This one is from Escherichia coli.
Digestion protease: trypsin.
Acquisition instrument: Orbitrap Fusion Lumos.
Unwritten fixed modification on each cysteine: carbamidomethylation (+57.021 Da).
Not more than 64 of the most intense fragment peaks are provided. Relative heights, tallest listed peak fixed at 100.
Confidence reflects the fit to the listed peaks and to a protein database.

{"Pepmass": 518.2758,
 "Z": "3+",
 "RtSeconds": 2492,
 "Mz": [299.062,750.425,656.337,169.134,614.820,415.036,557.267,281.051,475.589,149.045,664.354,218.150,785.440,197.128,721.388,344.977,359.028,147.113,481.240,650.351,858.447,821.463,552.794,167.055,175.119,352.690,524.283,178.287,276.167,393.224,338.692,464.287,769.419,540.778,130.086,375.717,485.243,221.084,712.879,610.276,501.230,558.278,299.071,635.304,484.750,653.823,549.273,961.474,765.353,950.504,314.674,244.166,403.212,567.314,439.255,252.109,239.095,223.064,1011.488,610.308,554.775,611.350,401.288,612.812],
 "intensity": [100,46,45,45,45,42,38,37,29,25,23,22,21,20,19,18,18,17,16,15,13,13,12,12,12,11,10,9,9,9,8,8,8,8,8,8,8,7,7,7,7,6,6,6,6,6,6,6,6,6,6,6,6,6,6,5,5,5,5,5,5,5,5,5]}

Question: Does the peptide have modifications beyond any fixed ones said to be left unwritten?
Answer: No, nothing to report.

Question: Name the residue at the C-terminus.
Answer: K, lysine.

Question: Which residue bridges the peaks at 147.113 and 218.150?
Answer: Difference 71.037, in line with alanine (A) (residue mass 71.037).

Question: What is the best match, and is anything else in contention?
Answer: GAPVIEQHAADFVAK, 0.99

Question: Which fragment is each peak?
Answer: 147.113 is y(1); 218.150 is y(2); 464.287 is y(4); 650.351 is y(6); 721.388 is y(7); 858.447 is y(8); 558.278 is y(10) 2+; 614.820 is y(11) 2+; 664.354 is y(12) 2+; 712.879 is y(13) 2+; 475.589 is y(13) 3+; 567.314 is b(6); 130.086 is y(1)-NH3; 484.750 is y(9)-H2O 2+; 485.243 is y(9)-NH3 2+; 549.273 is y(10)-H2O 2+; 439.255 is int PVIE